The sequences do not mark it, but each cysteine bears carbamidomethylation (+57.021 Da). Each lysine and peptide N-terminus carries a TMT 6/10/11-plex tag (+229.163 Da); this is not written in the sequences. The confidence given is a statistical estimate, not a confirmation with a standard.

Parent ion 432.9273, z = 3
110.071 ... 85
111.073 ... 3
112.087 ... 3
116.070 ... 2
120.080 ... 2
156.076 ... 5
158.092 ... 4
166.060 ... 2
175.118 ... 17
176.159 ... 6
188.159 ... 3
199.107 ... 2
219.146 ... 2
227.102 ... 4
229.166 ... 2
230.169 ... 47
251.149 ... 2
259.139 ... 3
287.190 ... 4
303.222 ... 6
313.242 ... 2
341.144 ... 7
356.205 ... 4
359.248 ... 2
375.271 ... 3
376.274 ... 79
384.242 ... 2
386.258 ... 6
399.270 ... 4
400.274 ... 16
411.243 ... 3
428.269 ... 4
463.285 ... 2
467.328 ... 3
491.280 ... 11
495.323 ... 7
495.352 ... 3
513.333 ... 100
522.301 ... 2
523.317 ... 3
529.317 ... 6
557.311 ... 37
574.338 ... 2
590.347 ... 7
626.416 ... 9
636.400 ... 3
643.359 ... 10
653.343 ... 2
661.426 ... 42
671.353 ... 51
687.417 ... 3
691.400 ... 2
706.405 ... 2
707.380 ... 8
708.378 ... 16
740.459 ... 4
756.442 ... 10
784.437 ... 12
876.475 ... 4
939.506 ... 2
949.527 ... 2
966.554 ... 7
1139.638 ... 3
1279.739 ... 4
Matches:
- TPENLHK (confidence 99%)
Chemical formula: C52[13C]8H99N13[15N]2O16; Precursor error: -0.2 ppm; Share of listed intensity explained: 72%; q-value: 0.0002; Species: Nematostella vectensis; Neutral mass: 1295.760 Da
Labelled peaks: [(110.07, "imm(H)"), (111.07, "imm(H) iso1"), (199.11, "int PE-CO"), (227.10, "int PE"), (230.17, "whole tag"), (251.15, "int LH"), (303.22, "a(1)"), (341.14, "int PEN"), (359.25, "y(1)-NH3"), (376.27, "y(1)"), (400.27, "a(2)"), (428.27, "b(2)"), (495.32, "y(2)-H2O"), (513.33, "y(2)"), (529.32, "a(3)"), (557.31, "b(3)"), (626.42, "y(3)"), (643.36, "a(4)"), (653.34, "b(4)-H2O"), (671.35, "b(4)"), (740.46, "y(4)"), (756.44, "a(5)"), (784.44, "b(5)"), (949.53, "y(6)-NH3"), (966.55, "y(6)")]

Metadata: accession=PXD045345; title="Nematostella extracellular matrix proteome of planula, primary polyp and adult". Material from Nematostella vectensis was analysed. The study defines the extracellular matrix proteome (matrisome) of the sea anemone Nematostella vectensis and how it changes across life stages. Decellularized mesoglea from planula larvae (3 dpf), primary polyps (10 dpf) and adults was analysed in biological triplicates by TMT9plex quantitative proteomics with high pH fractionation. Sample details: material: decellularized mesoglea (extracellular matrix). Protease used: trypsin. MS instrument: Q Exactive.